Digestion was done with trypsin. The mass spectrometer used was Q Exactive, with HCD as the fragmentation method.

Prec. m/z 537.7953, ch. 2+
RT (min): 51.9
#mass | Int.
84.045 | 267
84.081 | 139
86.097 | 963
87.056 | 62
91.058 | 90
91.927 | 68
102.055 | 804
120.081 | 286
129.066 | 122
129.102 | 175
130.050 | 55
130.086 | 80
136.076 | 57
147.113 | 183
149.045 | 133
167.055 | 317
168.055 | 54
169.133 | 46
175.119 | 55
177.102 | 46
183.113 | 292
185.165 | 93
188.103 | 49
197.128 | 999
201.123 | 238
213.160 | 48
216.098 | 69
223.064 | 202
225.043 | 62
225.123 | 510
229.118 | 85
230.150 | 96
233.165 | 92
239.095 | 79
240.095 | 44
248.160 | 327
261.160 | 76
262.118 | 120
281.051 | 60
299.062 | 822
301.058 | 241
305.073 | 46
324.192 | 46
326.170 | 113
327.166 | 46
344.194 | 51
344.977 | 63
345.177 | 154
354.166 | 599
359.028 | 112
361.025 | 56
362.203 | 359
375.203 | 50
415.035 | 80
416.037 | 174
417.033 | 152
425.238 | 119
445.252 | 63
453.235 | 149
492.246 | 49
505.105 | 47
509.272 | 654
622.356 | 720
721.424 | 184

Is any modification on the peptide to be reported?
Yes. The peptide carries the following: cyclisation to pyroglutamate on the N-terminus.

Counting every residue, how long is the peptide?
9 amino acid residues.

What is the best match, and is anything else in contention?
(-17.03)-QIEVLFNTK
Match probability: 99%
Also possible: none in contention

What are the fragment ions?
147.113 (y1); 248.160 (y2); 362.203 (y3); 509.272 (y4); 622.356 (y5); 721.424 (y6); 225.123 (b2); 354.166 (b3); 453.235 (b4); 129.102 (y1-18); 130.086 (y1-17); 230.150 (y2-18); 344.194 (y3-18); 345.177 (y3-17); 492.246 (y4-17); 84.045 (a1); 197.128 (a2); 326.170 (a3); 425.238 (a4); 185.165 (int(VL-28)); 188.103 (int(NT-28)); 201.123 (int(EV-28)); 213.160 (int(VL)); 216.098 (int(NT)); 229.118 (int(EV)); 233.165 (int(LF-28)); 261.160 (int(LF)); 262.118 (int(FN)); 375.203 (int(LFN)); 84.081 (imm K-17); 86.097 (imm L/I); 87.056 (imm N); 102.055 (imm E); 120.081 (imm F)

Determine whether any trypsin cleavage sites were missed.
No.

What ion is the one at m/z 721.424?
m/z 721.424 is y6: the last 6 residues (VLFNTK), charge 1+.

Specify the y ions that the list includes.
y1, y2, y3, y4, y5 and y6.